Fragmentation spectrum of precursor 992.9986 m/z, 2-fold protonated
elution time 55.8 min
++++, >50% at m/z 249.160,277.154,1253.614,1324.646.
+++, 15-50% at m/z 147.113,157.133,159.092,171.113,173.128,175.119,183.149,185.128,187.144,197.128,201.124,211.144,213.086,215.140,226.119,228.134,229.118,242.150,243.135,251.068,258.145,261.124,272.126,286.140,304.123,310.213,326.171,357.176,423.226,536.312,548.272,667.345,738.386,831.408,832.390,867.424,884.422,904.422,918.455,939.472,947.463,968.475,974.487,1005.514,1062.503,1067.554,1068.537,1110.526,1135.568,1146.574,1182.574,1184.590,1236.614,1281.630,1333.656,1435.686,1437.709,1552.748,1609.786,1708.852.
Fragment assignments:
m/z 147.113: y1
m/z 423.226: y3
m/z 536.312: y4
m/z 667.345: y5
m/z 738.386: y6
m/z 867.424: y7
m/z 968.475: y8
m/z 1067.554: y9
m/z 1182.574: y10
m/z 1253.614: y11
m/z 1324.646: y12
m/z 1437.709: y13
m/z 1552.748: y14
m/z 1609.786: y15
m/z 1708.852: y16
m/z 277.154: b2
m/z 548.272: b5
m/z 918.455: b9
m/z 258.145: y2-H2O
m/z 249.160: a2
m/z 157.133: int(LA-CO)
m/z 173.128: int(VT-CO)
m/z 185.128: int(LA)
m/z 201.124: int(VT)
m/z 229.118: int(DL)
m/z 272.126: int(VGD)
m/z 286.140: int(GDL)
m/z 357.176: int(GDLA)
Possible sequences:
#1 LYVGDLAADVTEAMLFEK (confidence 99%)
Modified residues: none
Molecular formula: C90H141N19O29S
Monoisotopic mass: 1983.9863 Da
Mass error: -1.9 ppm
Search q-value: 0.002
Precursor neutral mass: 1983.983 Da
Peptide ends: one end was not made by the enzyme
Order not fixed by the main ion series: L1-Y2, F16-E17

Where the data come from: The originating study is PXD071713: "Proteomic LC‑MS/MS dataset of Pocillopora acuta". Species of origin: Pocillopora acuta. Conditions of this sample: material: whole larvae (pool of 10); time: stage 4 settler. Digestion enzyme: trypsin. Data were collected with HCD fragmentation on Q Exactive HF.